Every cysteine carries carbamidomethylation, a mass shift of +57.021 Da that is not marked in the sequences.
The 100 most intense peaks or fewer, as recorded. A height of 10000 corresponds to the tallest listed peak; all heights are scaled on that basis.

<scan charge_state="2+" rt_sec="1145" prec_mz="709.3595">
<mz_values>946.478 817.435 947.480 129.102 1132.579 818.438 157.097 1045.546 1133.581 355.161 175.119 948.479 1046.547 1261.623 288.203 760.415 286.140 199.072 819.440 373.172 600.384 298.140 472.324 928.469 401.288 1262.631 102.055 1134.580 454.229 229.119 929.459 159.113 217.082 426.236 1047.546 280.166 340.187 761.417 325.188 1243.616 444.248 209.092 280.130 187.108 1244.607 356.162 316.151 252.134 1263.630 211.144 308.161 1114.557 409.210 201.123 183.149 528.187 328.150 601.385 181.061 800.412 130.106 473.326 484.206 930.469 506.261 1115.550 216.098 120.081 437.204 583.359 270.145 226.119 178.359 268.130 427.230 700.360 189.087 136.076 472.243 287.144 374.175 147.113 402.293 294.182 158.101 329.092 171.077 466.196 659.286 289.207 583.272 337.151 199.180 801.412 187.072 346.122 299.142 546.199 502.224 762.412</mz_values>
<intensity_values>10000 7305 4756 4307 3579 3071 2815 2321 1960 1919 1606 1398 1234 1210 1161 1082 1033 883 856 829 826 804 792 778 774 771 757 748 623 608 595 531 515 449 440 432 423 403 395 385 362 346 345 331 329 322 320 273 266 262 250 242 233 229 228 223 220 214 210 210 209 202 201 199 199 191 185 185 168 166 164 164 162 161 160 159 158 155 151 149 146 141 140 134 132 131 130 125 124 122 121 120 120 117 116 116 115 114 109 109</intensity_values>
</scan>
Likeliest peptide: GVESVEGCQALLR
Match confidence: high, 99%
Modified residues: only the fixed ones
Chemical formula: C58H100N18O21S
Error: +0.9 ppm
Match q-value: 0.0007
Protein: Trp repressor-binding protein (VC_2166, Q9KQ38)
Residues: 25-37
Peak assignments: {"102.06": "immonium E", "129.10": "a2", "130.11": "a2 13C", "157.10": "b2", "158.10": "b2 13C", "159.11": "int SV-CO", "175.12": "y1", "187.07": "int EG", "187.11": "int SV", "189.09": "int ES-CO", "199.07": "int ES-H2O", "201.12": "int VE-CO", "217.08": "int ES", "229.12": "int VE", "268.13": "b3-H2O", "286.14": "b3", "287.14": "b3 13C", "288.20": "y2", "289.21": "y2 13C", "298.14": "int VES-H2O", "299.14": "int VES-H2O 13C", "316.15": "int VES", "355.16": "b4-H2O", "356.16": "b4-H2O 13C", "373.17": "b4", "374.18": "b4 13C", "401.29": "y3", "402.29": "y3 13C", "444.25": "a5", "454.23": "b5-H2O", "472.24": "b5", "472.32": "y4", "473.33": "y4 13C", "583.27": "b6-H2O", "583.36": "y5-NH3", "600.38": "y5", "601.39": "y5 13C", "700.36": "parent-H2O++", "760.42": "y6", "761.42": "y6 13C", "800.41": "y7-NH3", "801.41": "y7-NH3 13C", "817.44": "y7", "818.44": "y7 13C", "819.44": "y7 13C2", "928.47": "y8-H2O", "929.46": "y8-NH3", "930.47": "y8-NH3 13C", "946.48": "y8", "947.48": "y8 13C", "948.48": "y8 13C2", "1045.55": "y9", "1046.55": "y9 13C", "1047.55": "y9 13C2", "1132.58": "y10", "1133.58": "y10 13C", "1134.58": "y10 13C2", "1261.62": "y11", "1262.63": "y11 13C", "1263.63": "y11 13C2"}

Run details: Species of origin: Vibrio cholerae O1 biovar El Tor str. N16961. The sample: strain: N16961; material: membrane fraction; fraction: gel band 10. The protease used was trypsin. MS/MS acquired on Orbitrap Fusion Lumos.